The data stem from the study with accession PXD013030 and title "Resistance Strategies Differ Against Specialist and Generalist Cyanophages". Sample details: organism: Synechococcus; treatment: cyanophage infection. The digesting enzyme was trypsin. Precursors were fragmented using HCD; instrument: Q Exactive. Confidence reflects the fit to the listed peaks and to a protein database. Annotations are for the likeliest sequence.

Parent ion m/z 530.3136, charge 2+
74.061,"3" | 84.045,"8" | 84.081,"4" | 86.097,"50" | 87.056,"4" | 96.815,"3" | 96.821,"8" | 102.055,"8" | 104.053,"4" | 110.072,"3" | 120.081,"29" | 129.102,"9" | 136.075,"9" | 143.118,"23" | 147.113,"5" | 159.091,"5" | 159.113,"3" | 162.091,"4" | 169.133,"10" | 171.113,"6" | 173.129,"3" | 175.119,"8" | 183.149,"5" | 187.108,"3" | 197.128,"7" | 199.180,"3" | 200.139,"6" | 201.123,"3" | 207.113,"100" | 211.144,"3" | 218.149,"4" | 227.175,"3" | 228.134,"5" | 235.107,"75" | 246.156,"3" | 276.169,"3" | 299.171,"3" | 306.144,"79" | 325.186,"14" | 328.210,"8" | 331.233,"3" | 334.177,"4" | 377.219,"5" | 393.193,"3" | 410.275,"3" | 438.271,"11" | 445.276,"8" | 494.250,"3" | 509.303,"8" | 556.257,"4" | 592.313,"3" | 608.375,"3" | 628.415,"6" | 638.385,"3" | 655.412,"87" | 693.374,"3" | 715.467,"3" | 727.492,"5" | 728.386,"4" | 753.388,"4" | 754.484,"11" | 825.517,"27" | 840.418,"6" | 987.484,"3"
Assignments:
  147.113 y1+ +K
  218.149 y2+ +A
  331.233 y3+ +L
  445.276 y4+ +N
  655.412 y6+ +PI
  328.210 y6++
  754.484 y7+ +V
  825.517 y8+ +A
  235.107 b2+ +SF
  306.144 b3+ +A
  129.102 y1-H2O+
  200.139 y2-H2O+
  201.123 y2-NH3+
  638.385 y6-NH3+
  207.113 a2+
  143.118 int AV-CO
  169.133 int VP-CO
  171.113 int AV
  183.149 int PI-CO
  197.128 int VP
  211.144 int PI
  228.134 int IN
  299.171 int NLA
  325.186 int PIN
  438.271 int PINL
  84.081 Imm-K-NH3
  86.097 Imm-L/I
  87.056 Imm-N
  120.081 Imm-F
Putative peptide: SFAVPINLAK
Reliability: 99%
Next best: none
Modifications: none
Molecular formula: C50H82N12O13
Mass error: +0.2 ppm
Intensity explained: 80%
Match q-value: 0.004
Precursor neutral mass: 1058.613 Da